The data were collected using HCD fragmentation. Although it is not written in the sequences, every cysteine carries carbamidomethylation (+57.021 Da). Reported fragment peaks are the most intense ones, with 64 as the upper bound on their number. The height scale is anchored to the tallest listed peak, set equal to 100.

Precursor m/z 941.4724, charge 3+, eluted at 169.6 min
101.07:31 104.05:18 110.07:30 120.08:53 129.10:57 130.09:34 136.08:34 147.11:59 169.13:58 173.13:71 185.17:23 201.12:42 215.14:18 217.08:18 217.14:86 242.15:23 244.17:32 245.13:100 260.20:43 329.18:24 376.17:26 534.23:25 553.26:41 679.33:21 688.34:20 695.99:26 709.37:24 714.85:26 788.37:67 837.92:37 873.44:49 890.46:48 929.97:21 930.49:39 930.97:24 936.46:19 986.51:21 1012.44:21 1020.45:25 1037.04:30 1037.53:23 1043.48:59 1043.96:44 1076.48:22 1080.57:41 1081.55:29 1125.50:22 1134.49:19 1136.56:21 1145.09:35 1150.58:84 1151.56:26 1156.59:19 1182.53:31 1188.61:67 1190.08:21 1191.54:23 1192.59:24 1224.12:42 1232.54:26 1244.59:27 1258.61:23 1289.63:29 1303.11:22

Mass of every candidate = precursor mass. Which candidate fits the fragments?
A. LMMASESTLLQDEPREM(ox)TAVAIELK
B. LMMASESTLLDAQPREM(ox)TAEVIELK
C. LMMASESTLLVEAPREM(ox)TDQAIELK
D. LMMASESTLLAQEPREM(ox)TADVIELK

D = LMMASESTLLAQEPREM(ox)TADVIELK. b and y ions matched: 13 for A, 13 for B, 13 for C and 15 for D.

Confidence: almost certain
Peaks accounted for: 147.11 (y1); 260.20 (y2); 709.37 (y12++); 837.92 (y14++); 873.44 (y15++); 929.97 (y16++); 986.51 (y17++); 1037.04 (y18++); 1080.57 (y19++); 1145.09 (y20++); 1188.61 (y21++); 1224.12 (y22++); 1289.63 (y23++); 245.13 (b2); 376.17 (b3); 129.10 (y1-H2O); 130.09 (y1-NH3); 1136.56 (y20-NH3++); 1258.61 (b12-H2O); 217.14 (a2); 101.07 (imm. Q); 104.05 (imm. M)